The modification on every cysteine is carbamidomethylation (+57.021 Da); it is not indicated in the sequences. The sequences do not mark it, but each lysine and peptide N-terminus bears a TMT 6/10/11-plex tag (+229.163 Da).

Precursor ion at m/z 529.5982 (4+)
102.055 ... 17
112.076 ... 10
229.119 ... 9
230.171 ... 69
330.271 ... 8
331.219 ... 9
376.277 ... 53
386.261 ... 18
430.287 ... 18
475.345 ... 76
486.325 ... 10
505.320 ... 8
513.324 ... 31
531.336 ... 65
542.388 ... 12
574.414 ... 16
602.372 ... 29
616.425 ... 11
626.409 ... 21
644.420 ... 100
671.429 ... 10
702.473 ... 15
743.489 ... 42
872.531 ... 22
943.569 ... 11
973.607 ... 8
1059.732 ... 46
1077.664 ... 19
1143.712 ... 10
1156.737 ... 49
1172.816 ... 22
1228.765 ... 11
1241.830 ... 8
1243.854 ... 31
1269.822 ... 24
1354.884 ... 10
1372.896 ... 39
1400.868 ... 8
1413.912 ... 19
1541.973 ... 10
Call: TVTLVEAIKQVVK
Assignment confidence: 0.99
Competing matches: none
Elemental formula: C89[13C]12H178N19[15N]3O25; Monoisotopic mass: 2114.3647 Da; Bonds covered: 12 of 12; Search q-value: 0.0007; From protein: Helicase MOV-10 (MOV10, Q9HCE1); Protein positions: 531-543; Taxon: Homo sapiens; Measured neutral mass: 2114.364 Da; Residues the ladder does not order: none
Labelled peaks: Imm-E (102.055) | VE internal (229.119) | intact tag (230.171) | b1 (331.219) | y1 (376.277) | b2 (430.287) | y2 (475.345) | KQ internal (486.325) | b3-H2O (513.324) | b3 (531.336) | AIK internal (542.388) | y3 (574.414) | a4 (616.425) | b4-H2O (626.409) | b4 (644.420) | EAIK internal (671.429) | y4 (702.473) | b5 (743.489) | b6 (872.531) | b7 (943.569) | y5 (1059.732) | y6 (1172.816) | y7 (1243.854) | y8-H2O (1354.884) | y8 (1372.896) | b9 (1413.912) | b10 (1541.973)

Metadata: Material from Homo sapiens was analysed. Recorded for this sample: strain: iPSC line with NKX2-1 GFP and SFTPC tdTomato reporters; material: iPSC-derived alveolar epithelial type 2 cells; genotype: doxycycline-inducible KRAS G12D in AAVS1; extract: whole proteome; tmt mix: doxycycline vs vehicle. Proteolytic enzyme: trypsin. MS/MS acquired on Q Exactive HF-X. Where isotope peaks gave a fragment's charge, it was converted to its singly charged m/z.